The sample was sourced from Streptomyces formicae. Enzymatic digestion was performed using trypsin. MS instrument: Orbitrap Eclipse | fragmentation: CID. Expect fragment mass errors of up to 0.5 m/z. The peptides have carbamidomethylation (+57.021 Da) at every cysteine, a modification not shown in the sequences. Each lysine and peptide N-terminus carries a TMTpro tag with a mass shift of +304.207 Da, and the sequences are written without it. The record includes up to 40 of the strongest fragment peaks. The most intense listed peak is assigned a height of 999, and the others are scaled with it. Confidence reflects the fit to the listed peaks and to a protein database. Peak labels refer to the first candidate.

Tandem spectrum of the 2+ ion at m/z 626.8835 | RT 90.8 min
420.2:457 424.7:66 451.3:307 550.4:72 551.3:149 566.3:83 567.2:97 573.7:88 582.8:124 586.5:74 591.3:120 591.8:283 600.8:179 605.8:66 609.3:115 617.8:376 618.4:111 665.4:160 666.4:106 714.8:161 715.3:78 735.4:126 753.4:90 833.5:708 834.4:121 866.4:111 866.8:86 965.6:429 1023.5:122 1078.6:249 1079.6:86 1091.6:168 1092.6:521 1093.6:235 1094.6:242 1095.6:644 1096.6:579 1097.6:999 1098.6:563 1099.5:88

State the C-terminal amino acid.
R, arginine.

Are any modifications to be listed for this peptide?
None to report.

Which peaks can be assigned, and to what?
420.2 -> b1, 550.4 -> b2-NH3, 567.2 -> b2, 617.8 -> precursor-H2O²⁺, 735.4 -> b4-H2O, 753.4 -> b4, 833.5 -> y7, 834.4 -> y7+i, 866.4 -> b5, 965.6 -> b6, 1078.6 -> b7, 1079.6 -> b7+i

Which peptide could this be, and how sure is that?
DFVSLVLR, confident, 99%